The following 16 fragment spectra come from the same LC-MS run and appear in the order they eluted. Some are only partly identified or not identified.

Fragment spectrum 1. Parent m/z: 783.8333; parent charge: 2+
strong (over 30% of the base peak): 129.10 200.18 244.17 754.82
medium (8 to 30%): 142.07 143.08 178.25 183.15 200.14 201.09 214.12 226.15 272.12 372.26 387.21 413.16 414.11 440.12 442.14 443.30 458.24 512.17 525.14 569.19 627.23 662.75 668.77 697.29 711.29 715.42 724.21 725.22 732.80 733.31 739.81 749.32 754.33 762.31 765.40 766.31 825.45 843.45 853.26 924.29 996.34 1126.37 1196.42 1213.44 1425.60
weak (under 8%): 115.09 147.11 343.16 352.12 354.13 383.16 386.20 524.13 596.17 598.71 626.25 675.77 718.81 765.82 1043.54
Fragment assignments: [(147.11, "y1 +K"), (244.17, "y2 +P"), (372.26, "y3 +K"), (443.30, "y4 +A"), (843.45, "y8"), (1043.54, "y10 +AE"), (143.08, "b2 +AA"), (214.12, "b3 +A"), (524.13, "b5 +E[+52.9115]Q"), (724.21, "b7 +AE"), (853.26, "b8 +E"), (924.29, "b9 +A"), (129.10, "y1-H2O"), (226.15, "y2-H2O"), (825.45, "y8-H2O"), (668.77, "y12-NH3^2"), (115.09, "a2"), (272.12, "internal EAA"), (343.16, "internal AAEA")]
Candidate: AAAEQAEEAAEAKPK plus an iron(III) ion in place of three protons (+52.911 Da), site not determined
Probability: 90%
Other possibilities: none close
Protein's organism: Prevotella intermedia | Precursor neutral mass: 1565.652 Da

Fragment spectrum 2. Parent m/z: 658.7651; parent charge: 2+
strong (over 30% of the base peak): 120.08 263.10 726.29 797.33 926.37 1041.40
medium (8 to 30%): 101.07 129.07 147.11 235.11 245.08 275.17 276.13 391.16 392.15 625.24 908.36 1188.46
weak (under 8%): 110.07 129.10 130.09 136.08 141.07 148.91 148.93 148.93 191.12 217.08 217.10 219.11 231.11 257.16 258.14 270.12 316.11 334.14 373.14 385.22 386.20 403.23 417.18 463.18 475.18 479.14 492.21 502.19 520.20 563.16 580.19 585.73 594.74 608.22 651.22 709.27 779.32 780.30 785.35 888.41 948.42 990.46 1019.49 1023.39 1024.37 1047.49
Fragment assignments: [(147.11, "y1 +K"), (275.17, "y2 +Q"), (403.23, "y3 +Q"), (625.24, "y4 +C[+119.0041]"), (726.29, "y5 +T"), (797.33, "y6 +A"), (926.37, "y7 +E"), (1041.40, "y8 +D"), (1188.46, "y9 +F"), (594.74, "y9^2"), (129.07, "b2 +GA"), (276.13, "b3 +F"), (391.16, "b4 +D"), (520.20, "b5 +E"), (129.10, "y1-H2O"), (130.09, "y1-NH3"), (257.16, "y2-H2O"), (258.14, "y2-NH3"), (385.22, "y3-H2O"), (386.20, "y3-NH3"), (608.22, "y4-NH3"), (709.27, "y5-NH3"), (779.32, "y6-H2O"), (780.30, "y6-NH3"), (908.36, "y7-H2O"), (1023.39, "y8-H2O"), (1024.37, "y8-NH3"), (585.73, "y9-H2O^2"), (502.19, "b5-H2O"), (101.07, "a2"), (492.21, "a5"), (191.12, "internal AF-CO"), (217.08, "internal DE-CO"), (219.11, "internal AF"), (235.11, "internal FD-CO"), (245.08, "internal DE"), (263.10, "internal FD"), (316.11, "internal DEA"), (334.14, "internal AFD"), (392.15, "internal FDE"), (463.18, "internal AFDE"), (479.14, "internal C[+119.0041]QQ"), (580.19, "internal TC[+119.0041]QQ"), (120.08, "imm. F")]
Candidate: GAFDEATC[+119.0041]QQK
Probability: 90%
Other possibilities: none close
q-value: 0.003 | Protein's organism: Prevotella intermedia | Precursor neutral mass: 1315.516 Da

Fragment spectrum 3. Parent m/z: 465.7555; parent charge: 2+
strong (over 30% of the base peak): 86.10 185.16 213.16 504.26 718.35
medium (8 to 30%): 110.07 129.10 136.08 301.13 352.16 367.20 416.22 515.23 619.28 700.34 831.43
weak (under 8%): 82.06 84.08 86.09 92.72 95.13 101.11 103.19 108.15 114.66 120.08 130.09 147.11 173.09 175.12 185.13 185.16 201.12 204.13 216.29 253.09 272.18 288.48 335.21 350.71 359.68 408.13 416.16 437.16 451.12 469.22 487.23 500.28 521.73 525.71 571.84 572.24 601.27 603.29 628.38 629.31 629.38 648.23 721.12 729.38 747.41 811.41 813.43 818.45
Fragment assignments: [(147.11, "y1 +K"), (204.13, "y2 +G"), (504.26, "y4 +H[+15.9949]F"), (619.28, "y5 +D"), (718.35, "y6 +V"), (359.68, "y6^2"), (831.43, "y7 +L"), (416.22, "y7^2"), (213.16, "b2 +VL"), (129.10, "y1-H2O"), (130.09, "y1-NH3"), (487.23, "y4-NH3"), (601.27, "y5-H2O"), (700.34, "y6-H2O"), (813.43, "y7-H2O"), (185.16, "a2"), (301.13, "internal H[+15.9949]F"), (416.16, "internal DH[+15.9949]F"), (515.23, "internal VDH[+15.9949]F"), (84.08, "imm. K-NH3"), (86.10, "imm. L/I"), (101.11, "imm. K"), (110.07, "imm. H"), (120.08, "imm. F")]
Candidate: VLVDH[+15.9949]FGK
Probability: 35%
Other possibilities: none close
Precursor neutral mass: 929.496 Da

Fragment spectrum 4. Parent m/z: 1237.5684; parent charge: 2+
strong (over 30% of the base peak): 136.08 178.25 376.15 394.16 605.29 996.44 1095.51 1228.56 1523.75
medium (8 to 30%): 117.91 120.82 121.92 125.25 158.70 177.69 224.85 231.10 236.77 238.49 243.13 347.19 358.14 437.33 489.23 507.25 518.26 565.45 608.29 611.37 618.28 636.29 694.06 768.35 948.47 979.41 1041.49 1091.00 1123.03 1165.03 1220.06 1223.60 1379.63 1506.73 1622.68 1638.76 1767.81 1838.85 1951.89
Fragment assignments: [(347.19, "y3 +AEK"), (518.26, "y5 +GN"), (605.29, "y6 +S"), (768.35, "y7 +Y"), (1638.76, "y15"), (1767.81, "y16 +E"), (1838.85, "y17 +A"), (231.10, "b2 +ET"), (394.16, "b3 +Y"), (507.25, "b4 +L"), (636.29, "b5 +E"), (979.41, "y9-H2O"), (1506.73, "y14-H2O"), (376.15, "b3-H2O"), (489.23, "b4-H2O"), (618.28, "b5-H2O"), (608.29, "a5"), (1228.56, "precursor-H2O^2"), (243.13, "internal LE"), (136.08, "imm. Y")]
Candidate: ETYLEAENGKDKVS[+27.9949]NYSGNAEK
Probability: 15%
Other possibilities: ETYLEAENGK[+27.9949]DKVSNYSGNAEK [15%]; ETYLEAENGKDK[+27.9949]VSNYSGNAEK [5%]
Too few site-determining ions to place the modification firmly.
Precursor neutral mass: 2473.122 Da

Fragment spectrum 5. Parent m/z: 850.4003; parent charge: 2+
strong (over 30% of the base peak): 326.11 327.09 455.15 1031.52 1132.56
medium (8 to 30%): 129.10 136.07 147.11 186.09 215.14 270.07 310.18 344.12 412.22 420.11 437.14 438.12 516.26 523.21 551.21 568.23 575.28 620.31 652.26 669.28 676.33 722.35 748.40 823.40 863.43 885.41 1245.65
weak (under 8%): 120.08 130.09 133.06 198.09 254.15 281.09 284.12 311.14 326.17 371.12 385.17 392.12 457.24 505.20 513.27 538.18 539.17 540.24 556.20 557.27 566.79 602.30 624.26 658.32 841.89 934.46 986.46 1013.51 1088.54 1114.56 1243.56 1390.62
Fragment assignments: [(147.11, "y1 +K"), (310.18, "y2 +Y"), (457.24, "y3 +F"), (620.31, "y4 +Y"), (748.40, "y5 +K"), (863.43, "y6 +D"), (934.46, "y7 +A"), (1031.52, "y8 +P"), (516.26, "y8^2"), (1132.56, "y9 +T"), (566.79, "y9^2"), (1245.65, "y10 +I"), (344.12, "b4"), (455.15, "b5 +Q[-17.0265]"), (568.23, "b6 +I"), (669.28, "b7 +T"), (1243.56, "b12"), (1390.62, "b13 +F"), (129.10, "y1-H2O"), (130.09, "y1-NH3"), (602.30, "y4-H2O"), (1013.51, "y8-H2O"), (1114.56, "y9-H2O"), (270.07, "b3-NH3"), (326.11, "b4-H2O"), (327.09, "b4-NH3"), (437.14, "b5-H2O"), (438.12, "b5-NH3"), (551.21, "b6-NH3"), (652.26, "b7-NH3"), (540.24, "a6"), (841.89, "precursor-NH3^2"), (215.14, "internal IT"), (284.12, "internal PAD"), (311.14, "internal YF"), (326.17, "internal Q[-17.0265]IT"), (385.17, "internal TPAD"), (412.22, "internal PADK"), (575.28, "internal PADKY"), (722.35, "internal PADKYF"), (120.08, "imm. F"), (136.07, "imm. Y")]
Candidate: NGDGQ[-17.0265]ITPADKYFYK
Probability: 45%
Other possibilities: N[-17.0265]GDGQITPADKYFYK [25%]
Too few site-determining ions to place the modification firmly.
Precursor neutral mass: 1698.786 Da

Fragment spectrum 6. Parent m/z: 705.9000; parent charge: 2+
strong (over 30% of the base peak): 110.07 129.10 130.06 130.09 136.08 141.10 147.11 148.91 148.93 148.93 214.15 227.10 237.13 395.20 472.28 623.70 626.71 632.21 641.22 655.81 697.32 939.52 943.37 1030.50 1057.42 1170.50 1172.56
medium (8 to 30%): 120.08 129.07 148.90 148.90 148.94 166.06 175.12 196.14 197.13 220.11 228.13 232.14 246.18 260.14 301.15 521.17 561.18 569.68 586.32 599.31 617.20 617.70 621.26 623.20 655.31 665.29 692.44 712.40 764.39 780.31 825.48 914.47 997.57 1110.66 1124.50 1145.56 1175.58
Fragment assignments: [(147.11, "y1 +K"), (246.18, "y2 +V"), (472.28, "y4 +PE"), (586.32, "y5 +N"), (997.57, "y9"), (1110.66, "y10 +I"), (301.15, "b2 +K[+57.0215]D"), (599.31, "b5 +INA"), (712.40, "b6 +L"), (825.48, "b7 +L"), (939.52, "b8 +N"), (129.10, "y1-H2O"), (130.09, "y1-NH3")]
Candidate: K[+57.0215]DINALLNPEVK
Probability: 60%
Other possibilities: KD[+57.0215]INALLNPEVK [15%]
Too few site-determining ions to place the modification firmly.
Precursor neutral mass: 1409.785 Da

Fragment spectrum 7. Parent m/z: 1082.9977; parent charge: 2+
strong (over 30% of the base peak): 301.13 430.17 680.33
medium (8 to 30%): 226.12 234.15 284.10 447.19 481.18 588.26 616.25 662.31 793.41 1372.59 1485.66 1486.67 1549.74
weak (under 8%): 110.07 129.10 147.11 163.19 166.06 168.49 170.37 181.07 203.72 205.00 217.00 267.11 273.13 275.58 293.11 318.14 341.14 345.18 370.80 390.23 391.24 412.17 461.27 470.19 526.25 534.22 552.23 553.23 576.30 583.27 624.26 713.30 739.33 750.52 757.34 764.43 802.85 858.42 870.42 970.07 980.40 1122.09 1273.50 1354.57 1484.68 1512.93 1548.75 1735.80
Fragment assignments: [(147.11, "y1 +K"), (234.15, "y2 +S"), (526.25, "y4 +YE"), (583.27, "y5 +G"), (680.33, "y6 +P"), (793.41, "y7 +I"), (1549.74, "y14"), (1735.80, "y15 +W"), (301.13, "b2 +YH"), (430.17, "b3 +E"), (616.25, "b4 +W"), (713.30, "b5 +P"), (1273.50, "b10"), (1372.59, "b11 +V"), (1485.66, "b12 +I"), (129.10, "y1-H2O"), (345.18, "y3-H2O"), (662.31, "y6-H2O"), (412.17, "b3-H2O"), (1354.57, "b11-H2O"), (273.13, "a2"), (588.26, "a4"), (226.12, "internal PQ"), (267.11, "internal HE"), (293.11, "internal YE"), (318.14, "internal PGY"), (341.14, "internal PQN[+0.9840]"), (447.19, "internal PGYE"), (470.19, "internal PQN[+0.9840]E"), (534.22, "internal PGYES"), (110.07, "imm. H"), (1486.67, "b12 isotope")]
Candidate: YHEWPQN[+0.9840]ETSVIPGYESK
Probability: 90%
Other possibilities: none close
Precursor neutral mass: 2163.981 Da

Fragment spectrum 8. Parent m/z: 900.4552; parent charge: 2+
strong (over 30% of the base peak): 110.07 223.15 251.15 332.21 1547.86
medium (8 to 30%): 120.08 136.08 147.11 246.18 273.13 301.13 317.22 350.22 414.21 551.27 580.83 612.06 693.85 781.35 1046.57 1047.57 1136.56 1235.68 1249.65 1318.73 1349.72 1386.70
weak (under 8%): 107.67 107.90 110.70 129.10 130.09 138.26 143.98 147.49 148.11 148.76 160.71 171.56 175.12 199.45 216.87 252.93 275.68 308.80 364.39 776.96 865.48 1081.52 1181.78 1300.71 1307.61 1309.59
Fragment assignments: [(147.11, "y1 +K"), (246.18, "y2 +V"), (1136.56, "y10"), (1249.65, "y11 +I"), (1386.70, "y12 +H"), (693.85, "y12^2"), (301.13, "b2 +NW"), (414.21, "b3 +I"), (551.27, "b4 +H"), (129.10, "y1-H2O"), (130.09, "y1-NH3"), (273.13, "a2"), (110.07, "imm. H"), (120.08, "imm. F")]
Candidate: NWIHITQN[+0.9840]GNEFVVK
Probability: 60%
Other possibilities: NWIHITQNGN[+0.9840]EFVVK [15%]; NWIHITQ[+0.9840]NGNEFVVK [10%]
Too few site-determining ions to place the modification firmly.
Precursor neutral mass: 1798.896 Da

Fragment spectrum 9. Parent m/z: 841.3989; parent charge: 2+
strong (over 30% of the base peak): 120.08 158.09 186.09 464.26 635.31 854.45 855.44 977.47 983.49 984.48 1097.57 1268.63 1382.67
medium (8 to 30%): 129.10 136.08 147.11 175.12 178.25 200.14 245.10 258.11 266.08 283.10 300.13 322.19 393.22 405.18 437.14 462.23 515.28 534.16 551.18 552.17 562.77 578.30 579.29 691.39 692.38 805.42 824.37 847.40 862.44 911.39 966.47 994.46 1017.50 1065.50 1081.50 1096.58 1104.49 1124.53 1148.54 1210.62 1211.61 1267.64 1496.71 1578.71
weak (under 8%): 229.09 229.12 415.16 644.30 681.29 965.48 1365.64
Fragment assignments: [(175.12, "y1 +R"), (322.19, "y2 +F"), (393.22, "y3 +A"), (464.26, "y4 +A"), (578.30, "y5 +N"), (691.39, "y6 +I"), (854.45, "y7 +Y"), (983.49, "y8 +E"), (1096.58, "y9 +I"), (1210.62, "y10 +N"), (1267.64, "y11 +G"), (1382.67, "y12 +N[+0.9840]"), (1496.71, "y13 +N"), (186.09, "b2 +NA"), (300.13, "b3 +N"), (415.16, "b4 +N[+0.9840]"), (1104.49, "b10"), (965.48, "y8-H2O"), (966.47, "y8-NH3"), (1365.64, "y12-NH3"), (283.10, "b3-NH3"), (681.29, "b7-H2O"), (158.09, "a2"), (462.23, "internal YINA"), (120.08, "imm. F"), (136.08, "imm. Y")]
Candidate: NANN[+0.9840]GNIEYINAAFR
Probability: 95%
Other possibilities: none close
Precursor neutral mass: 1680.783 Da

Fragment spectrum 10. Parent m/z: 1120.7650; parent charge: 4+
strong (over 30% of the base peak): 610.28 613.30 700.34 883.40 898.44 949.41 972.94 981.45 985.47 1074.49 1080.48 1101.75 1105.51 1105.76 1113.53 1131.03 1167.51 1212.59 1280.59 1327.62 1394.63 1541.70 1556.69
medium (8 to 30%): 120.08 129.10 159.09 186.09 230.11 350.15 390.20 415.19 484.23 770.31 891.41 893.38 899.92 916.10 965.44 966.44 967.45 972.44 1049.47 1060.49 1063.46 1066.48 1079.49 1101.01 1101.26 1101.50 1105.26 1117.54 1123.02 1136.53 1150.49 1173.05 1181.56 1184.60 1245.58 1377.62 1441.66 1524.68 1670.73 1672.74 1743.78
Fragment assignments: no ion series assigned
Candidate: not identified
Precursor neutral mass: 4479.031 Da

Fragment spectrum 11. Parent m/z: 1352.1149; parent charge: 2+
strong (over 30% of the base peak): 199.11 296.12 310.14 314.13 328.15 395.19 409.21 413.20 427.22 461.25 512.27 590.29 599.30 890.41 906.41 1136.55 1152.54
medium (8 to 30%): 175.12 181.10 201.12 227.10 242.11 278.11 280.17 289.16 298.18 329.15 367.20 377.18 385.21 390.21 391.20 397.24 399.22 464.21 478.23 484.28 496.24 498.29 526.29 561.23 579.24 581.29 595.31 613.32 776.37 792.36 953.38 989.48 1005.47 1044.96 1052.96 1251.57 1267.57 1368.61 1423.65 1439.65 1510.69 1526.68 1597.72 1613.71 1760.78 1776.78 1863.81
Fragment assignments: [(175.12, "y1 +R"), (289.16, "y2 +N"), (390.21, "y3 +T"), (461.25, "y4 +A"), (590.29, "y5 +E"), (792.36, "y6 +W[+15.9949]"), (906.41, "y7 +N"), (1005.47, "y8 +V"), (1152.54, "y9 +F"), (1267.57, "y10 +D"), (1368.61, "y11 +T"), (1439.65, "y12 +A"), (1526.68, "y13 +S"), (1613.71, "y14 +S"), (1776.78, "y15 +Y"), (1863.81, "y16 +S"), (1052.96, "y19^2 +PGS"), (314.13, "b3 +DPT"), (413.20, "b4 +V"), (512.27, "b5 +V"), (599.30, "b6 +S"), (296.12, "b3-H2O"), (395.19, "b4-H2O"), (581.29, "b6-H2O"), (385.21, "a4"), (484.28, "a5"), (181.10, "internal PT-H2O"), (199.11, "internal PT"), (201.12, "internal TV"), (242.11, "internal SPG"), (280.17, "internal PTV-H2O"), (298.18, "internal PTV"), (397.24, "internal PTVV"), (579.24, "internal PGSSYS")]
Candidate: DPTVVSPGSSYSSATDFVNW[+15.9949]EATNR
Probability: 65%
Other possibilities: none close
Precursor neutral mass: 2702.215 Da

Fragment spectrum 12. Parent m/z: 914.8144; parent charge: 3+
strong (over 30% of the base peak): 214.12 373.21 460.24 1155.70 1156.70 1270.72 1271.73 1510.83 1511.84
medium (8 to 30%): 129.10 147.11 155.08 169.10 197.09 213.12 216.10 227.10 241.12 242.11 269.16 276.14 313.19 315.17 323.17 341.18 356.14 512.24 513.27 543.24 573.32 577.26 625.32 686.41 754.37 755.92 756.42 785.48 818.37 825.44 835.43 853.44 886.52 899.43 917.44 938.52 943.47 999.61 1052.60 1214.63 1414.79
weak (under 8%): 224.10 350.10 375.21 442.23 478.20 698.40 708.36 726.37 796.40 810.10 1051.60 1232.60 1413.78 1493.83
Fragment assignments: [(147.11, "y1 +K"), (373.21, "y3 +PE"), (460.24, "y4 +S"), (573.32, "y5 +I"), (686.41, "y6 +L"), (785.48, "y7 +V"), (886.52, "y8 +T"), (999.61, "y9 +L"), (1155.70, "y11 +GV"), (1511.84, "y14 +P[+15.9949]EN"), (756.42, "y14^2"), (1214.63, "y23^2"), (810.10, "y23^3"), (214.12, "b2 +VN"), (315.17, "b3 +T"), (129.10, "y1-H2O"), (442.23, "y4-H2O"), (1493.83, "y14-H2O"), (197.09, "b2-NH3"), (155.08, "internal PG"), (213.12, "internal VP[+15.9949]"), (216.10, "internal NT"), (224.10, "internal PGS-H2O"), (227.10, "internal PE"), (242.11, "internal PGS"), (276.14, "internal M[+15.9949]K"), (341.18, "internal PGSV"), (350.10, "internal SDM[+15.9949]"), (375.21, "internal M[+15.9949]KV"), (478.20, "internal SDM[+15.9949]K"), (543.24, "internal PGSVSD"), (1156.70, "y11 isotope")]
Candidate: VNTPGSVSDM[+15.9949]KVP[+15.9949]ENGVLTVLISPEK
Probability: 20%
Other possibilities: VNTP[+15.9949]GSVSDMKVP[+15.9949]ENGVLTVLISPEK [15%]
Too few site-determining ions to place the modification firmly.
Precursor neutral mass: 2741.421 Da

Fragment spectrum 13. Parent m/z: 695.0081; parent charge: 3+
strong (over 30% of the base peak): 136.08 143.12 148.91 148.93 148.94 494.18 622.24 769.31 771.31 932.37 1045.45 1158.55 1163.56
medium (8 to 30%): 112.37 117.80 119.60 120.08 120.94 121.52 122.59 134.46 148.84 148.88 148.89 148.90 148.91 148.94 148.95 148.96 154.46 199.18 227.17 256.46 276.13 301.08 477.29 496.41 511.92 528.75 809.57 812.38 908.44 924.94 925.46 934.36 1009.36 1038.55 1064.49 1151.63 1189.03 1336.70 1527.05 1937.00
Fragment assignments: [(494.18, "y3 +PC[+119.0041]R"), (622.24, "y4 +Q"), (769.31, "y5 +F"), (932.37, "y6 +Y"), (1045.45, "y7 +L"), (1158.55, "y8 +L"), (812.38, "b9"), (925.46, "b10 +I"), (1038.55, "b11 +L"), (1151.63, "b12 +L"), (908.44, "b10-NH3"), (143.12, "a2"), (199.18, "internal IL-CO"), (227.17, "internal IL"), (276.13, "internal FQ"), (120.08, "imm. F"), (136.08, "imm. Y")]
Candidate: GIGAGNLNDILLYFQPC[+119.0041]R
Probability: 40%
Other possibilities: none close
Precursor neutral mass: 2082.002 Da

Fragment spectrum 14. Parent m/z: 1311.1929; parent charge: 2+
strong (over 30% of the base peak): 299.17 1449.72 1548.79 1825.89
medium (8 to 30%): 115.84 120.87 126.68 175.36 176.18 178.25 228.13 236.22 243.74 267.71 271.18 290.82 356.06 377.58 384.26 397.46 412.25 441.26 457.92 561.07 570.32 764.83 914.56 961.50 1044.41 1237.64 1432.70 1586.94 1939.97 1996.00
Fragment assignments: no ion series assigned
Candidate: none found
Precursor neutral mass: 2620.371 Da

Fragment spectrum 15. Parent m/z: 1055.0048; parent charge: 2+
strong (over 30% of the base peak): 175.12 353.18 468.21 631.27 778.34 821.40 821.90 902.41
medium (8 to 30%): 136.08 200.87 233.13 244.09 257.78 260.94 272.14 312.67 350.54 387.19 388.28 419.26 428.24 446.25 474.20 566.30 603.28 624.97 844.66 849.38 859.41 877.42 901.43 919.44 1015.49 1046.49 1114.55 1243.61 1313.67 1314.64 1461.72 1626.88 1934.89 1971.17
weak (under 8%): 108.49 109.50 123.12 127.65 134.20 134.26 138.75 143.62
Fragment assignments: [(175.12, "y1 +R"), (446.25, "y3 +RD"), (902.41, "y7"), (1015.49, "y8 +L"), (1114.55, "y9 +V"), (1243.61, "y10 +E"), (1314.64, "y11 +A"), (1461.72, "y12 +F"), (1934.89, "b16"), (272.14, "y2-H2O"), (428.24, "y3-H2O"), (353.18, "b3-NH3"), (468.21, "b4-NH3"), (631.27, "b5-NH3"), (778.34, "b6-NH3"), (849.38, "b7-NH3"), (901.43, "b15-H2O^2"), (1046.49, "precursor-NH3^2"), (244.09, "internal QD"), (136.08, "imm. Y")]
Candidate: QLQDYFAEVLPD[-18.0106]FDRDR
Probability: 40%
Other possibilities: QLQDYFAEVLPDFD[-18.0106]RDR [30%]; QLQDYFAEVLPDFDRD[-18.0106]R [20%]
Too few site-determining ions to place the modification firmly.
Precursor neutral mass: 2107.995 Da

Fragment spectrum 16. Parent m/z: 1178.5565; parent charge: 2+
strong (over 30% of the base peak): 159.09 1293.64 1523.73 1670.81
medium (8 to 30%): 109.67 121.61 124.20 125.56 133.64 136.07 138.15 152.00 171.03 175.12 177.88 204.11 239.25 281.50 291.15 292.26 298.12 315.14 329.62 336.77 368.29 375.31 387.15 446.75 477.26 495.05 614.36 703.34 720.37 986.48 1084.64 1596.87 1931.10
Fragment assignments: [(175.12, "y1 +R"), (720.37, "y5"), (1293.64, "y10"), (1523.73, "y12 +TE"), (1670.81, "y13 +F"), (315.14, "b2 +WQ"), (703.34, "y5-NH3"), (298.12, "b2-NH3"), (387.15, "internal QEE"), (159.09, "imm. W")]
Candidate: WQEELFTEPFITDW[+31.9898]VIDR
Probability: 35%
Other possibilities: none close
Precursor neutral mass: 2355.098 Da

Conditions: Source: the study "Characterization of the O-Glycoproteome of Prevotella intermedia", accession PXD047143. Species: Prevotella intermedia ATCC 25611 = DSM 20706. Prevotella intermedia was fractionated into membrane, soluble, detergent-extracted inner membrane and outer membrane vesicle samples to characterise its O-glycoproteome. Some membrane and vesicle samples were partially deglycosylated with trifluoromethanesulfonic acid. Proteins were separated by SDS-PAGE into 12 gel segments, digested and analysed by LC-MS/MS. Conditions of this sample: strain: ATCC 25611. The digest was prepared with trypsin. Tandem mass spectra were obtained on Orbitrap Fusion Lumos.